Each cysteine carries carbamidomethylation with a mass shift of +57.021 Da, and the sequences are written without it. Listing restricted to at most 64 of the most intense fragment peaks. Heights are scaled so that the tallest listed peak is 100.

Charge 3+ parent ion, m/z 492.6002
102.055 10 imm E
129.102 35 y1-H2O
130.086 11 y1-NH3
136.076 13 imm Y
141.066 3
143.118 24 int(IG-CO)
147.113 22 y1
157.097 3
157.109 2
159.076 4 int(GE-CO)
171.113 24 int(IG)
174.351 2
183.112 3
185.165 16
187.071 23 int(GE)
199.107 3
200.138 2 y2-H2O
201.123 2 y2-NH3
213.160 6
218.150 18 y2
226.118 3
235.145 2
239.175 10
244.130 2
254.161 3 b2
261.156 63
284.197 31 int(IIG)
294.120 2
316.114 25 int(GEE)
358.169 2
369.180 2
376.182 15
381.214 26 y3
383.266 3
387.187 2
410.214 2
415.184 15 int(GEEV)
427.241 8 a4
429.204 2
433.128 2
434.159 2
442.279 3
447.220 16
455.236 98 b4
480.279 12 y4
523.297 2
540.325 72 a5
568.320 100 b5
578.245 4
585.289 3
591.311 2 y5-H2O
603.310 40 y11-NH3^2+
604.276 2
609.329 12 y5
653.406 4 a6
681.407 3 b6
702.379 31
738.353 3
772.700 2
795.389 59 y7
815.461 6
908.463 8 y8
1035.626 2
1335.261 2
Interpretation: RPSNIIGEEVYAK (prob. 99%)
Modifications: none | Calculated mass: 1474.7780 Da | Precursor mass error: +0.5 ppm | Explained intensity: 75% | Bonds covered: 9 of 12 | Neutral mass: 1474.779 Da

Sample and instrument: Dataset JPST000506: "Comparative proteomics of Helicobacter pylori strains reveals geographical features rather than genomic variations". Recorded for this sample: organism: Helicobacter pylori. Proteins were proteolysed with trypsin.